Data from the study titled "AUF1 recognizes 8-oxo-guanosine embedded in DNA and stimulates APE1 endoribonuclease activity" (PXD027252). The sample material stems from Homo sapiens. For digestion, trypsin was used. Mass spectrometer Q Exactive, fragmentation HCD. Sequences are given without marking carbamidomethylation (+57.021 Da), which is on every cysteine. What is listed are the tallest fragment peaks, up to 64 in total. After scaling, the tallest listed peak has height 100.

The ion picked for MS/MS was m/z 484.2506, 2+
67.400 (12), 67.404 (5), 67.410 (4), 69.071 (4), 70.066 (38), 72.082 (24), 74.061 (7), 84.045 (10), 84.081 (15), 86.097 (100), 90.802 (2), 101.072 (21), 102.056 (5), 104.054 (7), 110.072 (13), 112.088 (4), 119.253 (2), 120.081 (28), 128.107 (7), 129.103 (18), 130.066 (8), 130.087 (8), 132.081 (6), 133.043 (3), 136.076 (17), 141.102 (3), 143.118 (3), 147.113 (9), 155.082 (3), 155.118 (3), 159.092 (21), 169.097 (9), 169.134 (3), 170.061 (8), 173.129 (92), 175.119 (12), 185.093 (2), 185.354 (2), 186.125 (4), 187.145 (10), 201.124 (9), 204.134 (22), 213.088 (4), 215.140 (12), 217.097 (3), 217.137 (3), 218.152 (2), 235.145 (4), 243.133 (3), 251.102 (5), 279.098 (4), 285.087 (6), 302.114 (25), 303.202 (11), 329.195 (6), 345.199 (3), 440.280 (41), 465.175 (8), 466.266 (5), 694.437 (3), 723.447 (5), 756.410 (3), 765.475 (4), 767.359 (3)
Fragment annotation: 147.11 (y(1)+ +K), 204.13 (y(2)+ +G), 303.20 (y(3)+ +V), 466.27 (y(4)+ +Y), 201.12 (b(2)+ +TV), 129.10 (y(1)-H2O+), 130.09 (y(1)-NH3+), 186.13 (y(2)-H2O+), 74.06 (a(1)+), 173.13 (a(2)+), 465.18 (int WDY), 72.08 (immonium V), 84.08 (immonium K-NH3), 136.08 (immonium Y), 159.09 (immonium W)
Proposed sequence: TVWDYVGK (0.99)
Mods: none
Elemental formula: C46H66N10O13
Mass error: +5.7 ppm
Intensity explained: 36%
Backbone bonds with an ion: 5 of 7
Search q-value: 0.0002
Measured neutral mass: 966.487 Da
Order taken from the database: T1-V2, W3-D4